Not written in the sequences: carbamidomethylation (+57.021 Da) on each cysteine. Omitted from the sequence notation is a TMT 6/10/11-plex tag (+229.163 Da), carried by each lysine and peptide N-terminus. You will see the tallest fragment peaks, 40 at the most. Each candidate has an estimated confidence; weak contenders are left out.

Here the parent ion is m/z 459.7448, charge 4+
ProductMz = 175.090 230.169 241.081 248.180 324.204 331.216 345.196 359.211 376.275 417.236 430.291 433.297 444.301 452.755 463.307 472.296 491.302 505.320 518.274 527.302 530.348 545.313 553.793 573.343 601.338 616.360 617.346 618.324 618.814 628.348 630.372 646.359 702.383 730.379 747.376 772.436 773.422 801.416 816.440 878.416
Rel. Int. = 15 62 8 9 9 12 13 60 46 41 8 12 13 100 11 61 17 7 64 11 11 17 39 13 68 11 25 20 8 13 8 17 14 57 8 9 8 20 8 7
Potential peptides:
#1 ELEEAMAGERDK: confident
Modified residues: only the fixed ones
Theoretical neutral mass: 1834.9501 Da
Mass error: +0.0 ppm
Explained intensity: 75%
Bonds covered: 10 of 11
Taxon: Homo sapiens
Observed mass: 1834.950 Da
Fragment ions: {"452.755": "y6++", "601.338": "b3", "518.274": "y7++", "230.169": "cleaved tag", "472.296": "b2", "359.211": "b1", "730.379": "b4", "376.275": "y1", "417.236": "y5++", "553.793": "y8++", "801.416": "b5", "491.302": "y2", "702.383": "a4", "444.301": "a2", "573.343": "a3", "331.216": "a1", "324.204": "y3++", "630.372": "y3-NH3", "773.422": "a5", "816.440": "y5-NH3"}

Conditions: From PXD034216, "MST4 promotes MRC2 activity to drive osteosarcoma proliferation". Species sampled: Homo sapiens. Sample details: strain: SaOS-2; material: osteosarcoma cells; tmt mix: MST4 overexpression and empty vector control, three replicates each. Cleavage enzyme: trypsin. Instrument used: Orbitrap Fusion. Fragmentation used: HCD.